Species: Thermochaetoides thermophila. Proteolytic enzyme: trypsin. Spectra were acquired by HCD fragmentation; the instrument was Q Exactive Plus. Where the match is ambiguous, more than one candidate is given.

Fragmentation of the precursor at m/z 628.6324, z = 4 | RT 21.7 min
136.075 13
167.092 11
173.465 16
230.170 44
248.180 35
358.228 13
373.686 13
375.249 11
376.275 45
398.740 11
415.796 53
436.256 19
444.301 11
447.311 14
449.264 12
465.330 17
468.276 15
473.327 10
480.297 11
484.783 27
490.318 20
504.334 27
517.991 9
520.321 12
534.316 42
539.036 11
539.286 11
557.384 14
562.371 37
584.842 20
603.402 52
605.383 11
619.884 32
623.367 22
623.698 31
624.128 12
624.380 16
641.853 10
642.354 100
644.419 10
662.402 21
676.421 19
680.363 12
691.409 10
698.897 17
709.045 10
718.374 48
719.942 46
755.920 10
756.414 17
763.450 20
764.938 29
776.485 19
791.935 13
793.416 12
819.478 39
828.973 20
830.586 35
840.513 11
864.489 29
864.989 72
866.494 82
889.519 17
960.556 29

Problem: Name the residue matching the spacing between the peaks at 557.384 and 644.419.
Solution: Subtraction gives 87.035, which matches the residue mass of serine (S) (87.032).

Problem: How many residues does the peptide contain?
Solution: 17 residues in total.

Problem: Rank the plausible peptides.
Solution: [TMT6plex]-TIISSTGALSLDH[Carbamidomethyl]VPK[TMT6plex]K[TMT6plex], probability 0.85; or none of these, probability 0.15

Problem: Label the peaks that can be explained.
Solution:
230.170  intact tag
375.249  y5 3+
376.275  y1
415.796  y3 2+
444.301  b2
465.330  y4 2+
480.297  y8 3+
517.991  y9 3+
557.384  b3
562.371  y5 2+
619.884  y6 2+
623.367  y13 3+
623.698  y13 3+ iso1
624.128  parent-H2O 4+
624.380  parent-NH3 4+
644.419  b4
676.421  y7 2+
719.942  y8 2+
776.485  y9 2+
791.935  b13 2+
830.586  y3
840.513  y11 2+
889.519  b7
960.556  b8

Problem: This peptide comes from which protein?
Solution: Dihydrolipoamide dehydrogenase (CTHT_0048590, G0SB20, Chaetomium thermophilum), residues 196 to 212.

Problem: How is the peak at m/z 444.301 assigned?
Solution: The annotation at m/z 444.301 is b2, which stands for the first 2 residues (TI), charge 1+.

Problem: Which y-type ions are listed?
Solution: y1, y3, y4, y5, y6, y7, y8, y9, y11 and y13.

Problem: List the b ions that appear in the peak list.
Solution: b2, b3, b4, b7, b8 and b13.